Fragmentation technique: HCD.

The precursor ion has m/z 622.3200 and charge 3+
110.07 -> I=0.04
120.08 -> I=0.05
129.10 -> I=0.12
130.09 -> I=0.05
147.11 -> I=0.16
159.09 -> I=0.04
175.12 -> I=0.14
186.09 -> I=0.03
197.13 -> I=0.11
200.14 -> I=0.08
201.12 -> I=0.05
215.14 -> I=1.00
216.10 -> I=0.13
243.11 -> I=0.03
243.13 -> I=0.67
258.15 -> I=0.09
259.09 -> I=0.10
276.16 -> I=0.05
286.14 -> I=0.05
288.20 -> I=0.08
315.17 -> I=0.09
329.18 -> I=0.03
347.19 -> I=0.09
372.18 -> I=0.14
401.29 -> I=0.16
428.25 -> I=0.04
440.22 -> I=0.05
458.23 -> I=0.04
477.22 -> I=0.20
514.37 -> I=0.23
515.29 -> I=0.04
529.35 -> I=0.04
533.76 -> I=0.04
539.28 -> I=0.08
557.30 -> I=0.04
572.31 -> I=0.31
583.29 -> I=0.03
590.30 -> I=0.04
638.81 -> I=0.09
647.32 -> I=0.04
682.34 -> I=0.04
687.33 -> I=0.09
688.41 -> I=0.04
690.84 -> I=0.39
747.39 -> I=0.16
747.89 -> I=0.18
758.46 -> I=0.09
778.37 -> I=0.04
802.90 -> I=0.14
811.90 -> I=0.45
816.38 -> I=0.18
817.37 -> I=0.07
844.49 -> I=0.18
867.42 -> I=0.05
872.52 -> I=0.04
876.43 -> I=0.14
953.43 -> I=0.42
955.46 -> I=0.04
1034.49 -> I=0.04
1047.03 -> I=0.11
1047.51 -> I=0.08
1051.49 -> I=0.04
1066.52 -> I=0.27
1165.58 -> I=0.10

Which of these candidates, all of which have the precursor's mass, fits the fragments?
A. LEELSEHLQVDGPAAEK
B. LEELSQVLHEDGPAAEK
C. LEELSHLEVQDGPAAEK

Answer: B
The counts of b and y ions that match are 14 for A, 20 for B and 14 for C.

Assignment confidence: 0.99
Peak identities: imm(H) (110.07), y1-H2O+ (129.10), y1-NH3+ (130.09), y1+ (147.11), internal-LS (201.12), a2+ (215.14), internal-SQ (216.10), b2+ (243.13), y5++ (258.15), internal-EE (259.09), y2+ (276.16), internal-SQV (315.17), y3-H2O+ (329.18), y3+ (347.19), b3+ (372.18), internal-LSQV (428.25), internal-ELSQ (458.23), y9++ (477.22), y5+ (515.29), y10++ (533.76), y6+ (572.31), b11-NH3++ (638.81), b11++ (647.32), b6-H2O+ (682.34), y7+ (687.33), y13++ (690.84), y14++ (747.39), y14++ 13C (747.89), y15-H2O++ (802.90), y15++ (811.90), y8+ (816.38), y16-H2O++ (867.42), y16++ (876.43), y9+ (953.43), y10+ (1066.52), y11+ (1165.58)